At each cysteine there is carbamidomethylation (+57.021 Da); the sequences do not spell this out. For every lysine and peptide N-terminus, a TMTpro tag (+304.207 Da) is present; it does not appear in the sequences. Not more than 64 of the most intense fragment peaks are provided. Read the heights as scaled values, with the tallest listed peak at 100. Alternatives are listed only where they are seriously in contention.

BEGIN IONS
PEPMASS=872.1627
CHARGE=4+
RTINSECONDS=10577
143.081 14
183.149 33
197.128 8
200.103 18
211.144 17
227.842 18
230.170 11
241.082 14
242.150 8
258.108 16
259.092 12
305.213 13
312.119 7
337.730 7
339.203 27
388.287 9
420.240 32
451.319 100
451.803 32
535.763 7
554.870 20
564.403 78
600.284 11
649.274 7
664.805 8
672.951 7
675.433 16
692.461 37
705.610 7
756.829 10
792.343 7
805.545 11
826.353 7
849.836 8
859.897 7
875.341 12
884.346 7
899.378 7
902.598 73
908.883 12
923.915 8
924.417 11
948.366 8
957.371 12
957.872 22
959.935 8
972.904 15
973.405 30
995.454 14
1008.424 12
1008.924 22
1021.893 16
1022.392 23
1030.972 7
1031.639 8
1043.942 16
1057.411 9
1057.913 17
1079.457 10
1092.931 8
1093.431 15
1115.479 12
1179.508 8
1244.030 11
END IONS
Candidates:
#1 DIRS(ph)DVEES(ph)DSSEEAAAAQEPLQLK | 85%
#2 DIRS(ph)DVEESDS(ph)SEEAAAAQEPLQLK | 5%
These differ only in where the modification sits.
Modified residues: phosphorylation on S4 and phosphorylation on S9; Molecular formula: C127[13C]14H233N33[15N]4O60P2; Bond coverage: 14 of 24; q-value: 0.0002; From protein: Ceramide synthase 4 (CERS4, Q9HA82); Position in protein: 339-363; Organism: Homo sapiens
Labelled peaks (best match): [(143.08, "int AA"), (183.15, "int PL-CO"), (200.10, "int AQ"), (211.14, "int PL"), (241.08, "int EE-H2O"), (242.15, "int LQ"), (258.11, "int QE"), (259.09, "int EE"), (305.21, "intact tag"), (339.20, "int PLQ"), (420.24, "b1"), (451.32, "y1"), (451.80, "y5++"), (535.76, "b6++"), (564.40, "y2"), (600.28, "b7++"), (664.81, "b8++"), (675.43, "y3-NH3"), (692.46, "y3"), (756.83, "b10-H3PO4++"), (805.55, "y4"), (902.60, "y5"), (948.37, "b13-H2O++"), (957.37, "b13++"), (957.87, "b13++ isotope"), (972.90, "b14-H3PO4++"), (973.41, "b14-H3PO4++ isotope"), (1008.42, "b15-H3PO4++"), (1008.92, "b15-H3PO4++ isotope"), (1021.89, "b14++"), (1022.39, "b14++ isotope"), (1031.64, "y6"), (1043.94, "b16-H3PO4++"), (1057.41, "b15++"), (1057.91, "b15++ isotope"), (1079.46, "b17-H3PO4++"), (1092.93, "b16++"), (1093.43, "b16++ isotope")]

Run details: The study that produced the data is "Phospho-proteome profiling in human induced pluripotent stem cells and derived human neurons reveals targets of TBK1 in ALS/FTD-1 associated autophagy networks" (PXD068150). Sample origin: Homo sapiens. Recorded for this sample: method: TMTpro 18-plex, Orbitrap HCD MS2. Peptides were produced with trypsin as the protease. Fragmented using HCD.